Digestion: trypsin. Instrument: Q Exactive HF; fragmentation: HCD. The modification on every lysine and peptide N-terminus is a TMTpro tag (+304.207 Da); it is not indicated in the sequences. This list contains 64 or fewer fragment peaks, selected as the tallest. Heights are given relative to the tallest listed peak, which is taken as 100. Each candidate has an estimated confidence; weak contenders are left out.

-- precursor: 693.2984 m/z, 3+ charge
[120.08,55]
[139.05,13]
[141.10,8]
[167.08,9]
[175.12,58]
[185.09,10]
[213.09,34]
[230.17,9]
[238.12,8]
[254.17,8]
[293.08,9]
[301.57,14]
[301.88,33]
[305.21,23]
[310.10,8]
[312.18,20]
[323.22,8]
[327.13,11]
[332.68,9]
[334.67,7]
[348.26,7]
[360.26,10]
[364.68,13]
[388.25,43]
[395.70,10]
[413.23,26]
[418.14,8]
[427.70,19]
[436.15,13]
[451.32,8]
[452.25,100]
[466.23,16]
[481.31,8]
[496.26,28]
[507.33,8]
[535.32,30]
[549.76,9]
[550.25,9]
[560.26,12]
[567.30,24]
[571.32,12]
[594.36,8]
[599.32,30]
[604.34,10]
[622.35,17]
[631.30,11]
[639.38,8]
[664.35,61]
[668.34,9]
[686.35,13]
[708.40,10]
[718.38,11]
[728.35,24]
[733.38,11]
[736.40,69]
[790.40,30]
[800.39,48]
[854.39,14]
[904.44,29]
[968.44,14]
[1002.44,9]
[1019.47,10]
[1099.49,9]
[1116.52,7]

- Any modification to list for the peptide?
  Yes. Mods: oxidation on M1, phosphorylation on S9 and oxidation on M12.

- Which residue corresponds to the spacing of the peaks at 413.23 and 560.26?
  A gap of 147.03 fits methionine (M) with oxidation, residue mass 147.04.

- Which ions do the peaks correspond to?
  175.12 [y1 +R] | 312.18 [y2 +H] | 413.23 [y3 +T] | 560.26 [y4 +M(ox)] | 631.30 [y5 +A] | 728.35 [y6 +P] | 364.68 [y6 2+] | 452.25 [b1 +M(ox)] | 599.32 [b2 +F] | 686.35 [b3 +S] | 800.39 [b4 +N] | 496.26 [y4-CH4SO] | 567.30 [y5-CH4SO] | 664.35 [y6-CH4SO] | 332.68 [y6-CH4SO 2+] | 854.39 [y8-H3PO4] | 427.70 [y8-H3PO4 2+] | 968.44 [y9-H3PO4] | 535.32 [b2-CH4SO] | 622.35 [b3-CH4SO] | 668.34 [b3-H2O] | 736.40 [b4-CH4SO] | 571.32 [a2] | 327.13 [int NPD] | 120.08 [F immonium] | 305.21 [intact tag]

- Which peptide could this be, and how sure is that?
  {"M(ox)FSNPDNGS(ph)PAM(ox)THR": "99%"}

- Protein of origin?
  Electrogenic sodium bicarbonate cotransporter 1 (Slc4a4, O88343), residues 237 to 251.

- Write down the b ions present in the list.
  b1, b2, b3 and b4.

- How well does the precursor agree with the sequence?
  Theoretical m/z = 693.2979, thus error = +0.7 ppm.

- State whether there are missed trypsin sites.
  Missed sites: 0.